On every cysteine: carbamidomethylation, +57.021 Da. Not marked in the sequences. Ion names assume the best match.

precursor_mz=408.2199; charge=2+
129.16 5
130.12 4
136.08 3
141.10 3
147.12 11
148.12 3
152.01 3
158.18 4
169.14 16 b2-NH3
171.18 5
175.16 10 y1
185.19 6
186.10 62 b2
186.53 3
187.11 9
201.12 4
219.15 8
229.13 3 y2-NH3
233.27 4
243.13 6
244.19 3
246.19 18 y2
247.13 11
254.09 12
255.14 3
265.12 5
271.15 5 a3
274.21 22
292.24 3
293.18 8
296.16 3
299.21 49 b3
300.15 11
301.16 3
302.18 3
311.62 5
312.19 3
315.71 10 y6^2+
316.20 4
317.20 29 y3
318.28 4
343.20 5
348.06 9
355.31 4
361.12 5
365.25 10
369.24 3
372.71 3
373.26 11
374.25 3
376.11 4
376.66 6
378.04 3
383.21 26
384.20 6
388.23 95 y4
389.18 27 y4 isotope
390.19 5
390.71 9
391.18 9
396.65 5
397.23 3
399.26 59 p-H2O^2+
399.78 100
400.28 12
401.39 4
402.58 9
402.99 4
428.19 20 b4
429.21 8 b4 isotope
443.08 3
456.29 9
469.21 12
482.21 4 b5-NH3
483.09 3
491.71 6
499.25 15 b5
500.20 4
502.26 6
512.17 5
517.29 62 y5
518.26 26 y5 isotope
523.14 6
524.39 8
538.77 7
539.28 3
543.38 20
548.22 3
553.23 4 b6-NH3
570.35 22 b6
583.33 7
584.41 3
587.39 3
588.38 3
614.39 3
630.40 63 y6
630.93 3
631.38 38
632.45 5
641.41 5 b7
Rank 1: ANLEAAAR
P(correct): 99%
Mods: none
Elemental formula: C33H58N12O12
Calculated monoisotopic mass: 814.4297 Da
Precursor error: -5.5 ppm
Intensity explained: 50%
Backbone bonds with an ion: 6 of 7
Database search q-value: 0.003
Protein's organism: Prymnesium parvum
Measured neutral mass: 814.425 Da

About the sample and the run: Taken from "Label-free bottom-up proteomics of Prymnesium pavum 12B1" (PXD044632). Organism: Prymnesium parvum. Experimental condition: strain: 12B1; material: lyophilized cell pellet; extract: tryptic peptides (urea/SDS lysate). Digestion of the proteins employed trypsin. Spectra were recorded on Orbitrap Fusion using CID fragmentation. Fragments were measured at unit resolution, so match them within 0.5 m/z.